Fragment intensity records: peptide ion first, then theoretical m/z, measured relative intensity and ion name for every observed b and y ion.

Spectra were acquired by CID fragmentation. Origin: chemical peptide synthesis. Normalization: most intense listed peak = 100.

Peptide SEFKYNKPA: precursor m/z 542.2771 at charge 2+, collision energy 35
[187.108,37%] <y2+>;[217.082,14%] <b2+>;[296.658,2%] <y5++>;[315.203,5%] <y3+>;[360.706,4%] <y6++>;[364.150,8%] <b3+>;
[385.179,2%] <b6++>;[429.246,8%] <y4+>;[434.240,100%] <y7++>;[449.227,2%] <b7++>;[492.245,9%] <b4+>;[497.753,14%] <b8++>;
[498.761,4%] <y8++>;[592.309,31%] <y5+>;[655.309,12%] <b5+>;[720.404,14%] <y6+>;[769.352,12%] <b6+>;[867.472,19%] <y7+>;
[897.446,55%] <b7+>

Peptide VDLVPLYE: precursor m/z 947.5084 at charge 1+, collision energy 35
[311.124,7%] <y2+>;[328.187,1%] <b3+>;[427.255,2%] <b4+>;[521.261,100%] <y4+>;[620.329,4%] <y5+>;[637.392,8%] <b6+>;
[733.413,2%] <y6+>;[800.455,38%] <b7+>;[848.440,2%] <y7+>

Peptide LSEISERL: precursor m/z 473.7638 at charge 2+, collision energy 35
[201.123,25%] <b2+>;[252.642,1%] <y4++>;[288.203,10%] <y2+>;[330.166,25%] <b3+>;[373.706,6%] <y6++>;[408.217,44%] <b7++>;
[417.246,37%] <y3+>;[443.250,44%] <b4+>;[504.278,100%] <y4+>;[530.282,5%] <b5+>;[617.362,53%] <y5+>;[659.325,2%] <b6+>;
[746.404,66%] <y6+>;[815.426,13%] <b7+>;[833.436,16%] <y7+>

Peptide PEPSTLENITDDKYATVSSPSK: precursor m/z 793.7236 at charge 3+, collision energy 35
[534.290,1%] <y10++>;[591.804,2%] <y11++>;[705.378,1%] <y7+>;[756.383,1%] <y14++>;[776.415,5%] <y8+>;[813.404,1%] <y15++>;
[877.926,3%] <y16++>;[934.468,2%] <y17++>;[939.478,1%] <y9+>;[1028.508,3%] <y19++>;[1077.034,100%] <y20++>;[1141.555,1%] <y21++>

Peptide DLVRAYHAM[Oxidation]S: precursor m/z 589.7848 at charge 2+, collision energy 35
[229.118,2%] <b2+>;[253.085,7%] <y2+>;[312.626,2%] <y5++>;[324.122,8%] <y3+>;[328.187,2%] <b3+>;[426.195,3%] <y7++>;
[428.227,38%] <b7++>;[461.181,15%] <y4+>;[463.746,71%] <b8++>;[475.729,6%] <y8++>;[484.288,7%] <b4+>;[532.271,31%] <y9++>;
[537.263,100%] <b9++>;[555.325,10%] <b5+>;[624.245,3%] <y5+>;[695.282,5%] <y6+>;[718.388,24%] <b6+>;[851.383,5%] <y7+>;
[855.447,45%] <b7+>;[926.484,27%] <b8+>;[950.451,3%] <y8+>

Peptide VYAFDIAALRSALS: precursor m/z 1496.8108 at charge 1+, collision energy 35
[533.304,2%] <y5+>;[596.271,2%] <b5+>;[646.388,1%] <y6+>;[709.356,1%] <b6+>;[717.425,2%] <y7+>;[780.393,1%] <b7+>;
[788.462,4%] <y8+>;[851.430,4%] <b8+>;[901.547,100%] <y9+>;[964.514,2%] <b9+>;[1016.573,6%] <y10+>;[1163.642,2%] <y11+>;
[1234.679,5%] <y12+>;[1397.742,1%] <y13+>

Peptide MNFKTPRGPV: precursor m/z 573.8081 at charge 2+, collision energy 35
[215.139,2%] <y2+>;[246.091,32%] <b2+>;[272.160,2%] <y3+>;[311.655,1%] <b5++>;[377.732,5%] <y7++>;[393.159,23%] <b3+>;
[428.262,5%] <y4+>;[438.231,7%] <b7++>;[451.266,29%] <y8++>;[466.742,3%] <b8++>;[508.288,19%] <y9++>;[515.269,7%] <b9++>;
[521.254,10%] <b4+>;[525.314,73%] <y5+>;[622.302,23%] <b5+>;[626.362,100%] <y6+>;[754.457,41%] <y7+>;[875.456,4%] <b7+>;
[901.525,25%] <y8+>;[932.477,2%] <b8+>;[1015.568,3%] <y9+>